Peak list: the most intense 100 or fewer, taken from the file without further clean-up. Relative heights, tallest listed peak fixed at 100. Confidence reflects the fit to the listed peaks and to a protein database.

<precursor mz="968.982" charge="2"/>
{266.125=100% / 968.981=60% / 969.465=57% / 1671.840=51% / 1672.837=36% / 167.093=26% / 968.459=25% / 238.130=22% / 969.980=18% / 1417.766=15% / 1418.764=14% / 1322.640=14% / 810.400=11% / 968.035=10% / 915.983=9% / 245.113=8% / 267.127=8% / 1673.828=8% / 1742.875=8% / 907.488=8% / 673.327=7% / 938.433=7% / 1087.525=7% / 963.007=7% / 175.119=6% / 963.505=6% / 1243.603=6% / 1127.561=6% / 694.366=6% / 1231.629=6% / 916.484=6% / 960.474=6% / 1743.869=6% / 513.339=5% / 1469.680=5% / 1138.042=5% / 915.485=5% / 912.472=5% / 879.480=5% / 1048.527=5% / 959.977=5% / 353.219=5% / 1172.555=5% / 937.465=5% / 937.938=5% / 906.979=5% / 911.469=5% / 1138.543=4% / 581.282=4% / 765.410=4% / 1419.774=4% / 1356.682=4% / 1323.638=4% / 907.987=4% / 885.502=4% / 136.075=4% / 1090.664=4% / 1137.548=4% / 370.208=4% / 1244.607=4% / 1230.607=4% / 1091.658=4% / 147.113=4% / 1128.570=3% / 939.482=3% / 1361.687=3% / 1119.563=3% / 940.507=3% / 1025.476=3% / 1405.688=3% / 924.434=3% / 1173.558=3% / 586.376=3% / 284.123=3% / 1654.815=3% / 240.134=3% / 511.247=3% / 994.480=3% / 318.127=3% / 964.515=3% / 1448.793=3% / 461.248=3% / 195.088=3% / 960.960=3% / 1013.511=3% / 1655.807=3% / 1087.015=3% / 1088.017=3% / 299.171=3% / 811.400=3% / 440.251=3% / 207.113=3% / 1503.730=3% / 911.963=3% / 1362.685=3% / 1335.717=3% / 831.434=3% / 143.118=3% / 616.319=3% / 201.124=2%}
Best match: (cam)-HAPAFLAFTNPTTNSYK, 0.50 or H(cam)APAFLAFTNPTTNSYK, 0.40
Same sequence; the site is what is uncertain.
Observed mass: 1935.949 Da
Ions assigned, taking the likeliest candidate: Imm-Y (136.075) | y1 (147.113) | a1 (167.093) | b1 (195.088) | a2 (238.130) | internal-APA (240.134) | b2 (266.125) | b2 iso1 (267.127) | y4 (511.247) | b5 (581.282) | b6 (694.366) | b7 (765.410) | y7 (810.400) | y7 iso1 (811.400) | b8 (912.472) | y8 (924.434) | precursor-H2O++ (959.977) | precursor-H2O++ iso1 (960.474) | precursor++ (968.981) | b9 (1013.511) | b10 (1127.561) | b10 iso1 (1128.570) | y10 (1172.555) | y10 iso1 (1173.558) | y11 (1243.603) | y11 iso1 (1244.607) | y12 (1356.682) | y13 (1503.730) | y15-NH3 (1654.815) | y15-NH3 iso1 (1655.807) | y15 (1671.840) | y15 iso1 (1672.837) | y15 iso2 (1673.828) | y16 (1742.875) | y16 iso1 (1743.869)

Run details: Recorded for this sample: organism: Synechococcus; treatment: cyanophage infection. enzyme=trypsin. The instrument was Q Exactive, and the fragmentation method was HCD.